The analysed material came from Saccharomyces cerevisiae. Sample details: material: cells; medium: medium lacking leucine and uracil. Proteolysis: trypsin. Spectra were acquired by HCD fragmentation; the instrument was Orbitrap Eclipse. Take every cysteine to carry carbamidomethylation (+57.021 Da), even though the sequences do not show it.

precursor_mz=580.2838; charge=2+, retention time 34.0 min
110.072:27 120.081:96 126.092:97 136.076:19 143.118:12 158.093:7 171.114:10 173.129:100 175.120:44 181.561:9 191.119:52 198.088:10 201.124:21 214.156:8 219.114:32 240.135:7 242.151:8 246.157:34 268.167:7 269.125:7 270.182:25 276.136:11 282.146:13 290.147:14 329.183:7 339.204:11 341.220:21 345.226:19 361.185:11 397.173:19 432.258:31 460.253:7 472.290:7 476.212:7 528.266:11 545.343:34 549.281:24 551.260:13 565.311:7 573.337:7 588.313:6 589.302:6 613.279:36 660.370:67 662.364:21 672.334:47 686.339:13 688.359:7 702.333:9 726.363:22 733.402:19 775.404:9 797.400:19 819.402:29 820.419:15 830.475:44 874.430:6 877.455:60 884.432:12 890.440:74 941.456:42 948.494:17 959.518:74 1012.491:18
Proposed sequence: FAGSAIYM[+15.9949]GAR, probability 0.80; FAGSAIYMGSR, probability 0.15
Observed mass: 1158.553 Da
What each peak is, taking the likeliest candidate: 175.120 [y1]; 246.157 [y2]; 613.279 [y5]; 726.363 [y6]; 797.400 [y7]; 884.432 [y8]; 941.456 [y9]; 1012.491 [y10]; 219.114 [b2]; 276.136 [b3]; 158.093 [y1-NH3]; 549.281 [y5-CH4SO]; 662.364 [y6-CH4SO]; 733.402 [y7-CH4SO]; 877.455 [y9-CH4SO]; 948.494 [y10-CH4SO]; 191.119 [a2]; 329.183 [int. GSAI]; 120.081 [Imm-F]; 136.076 [Imm-Y]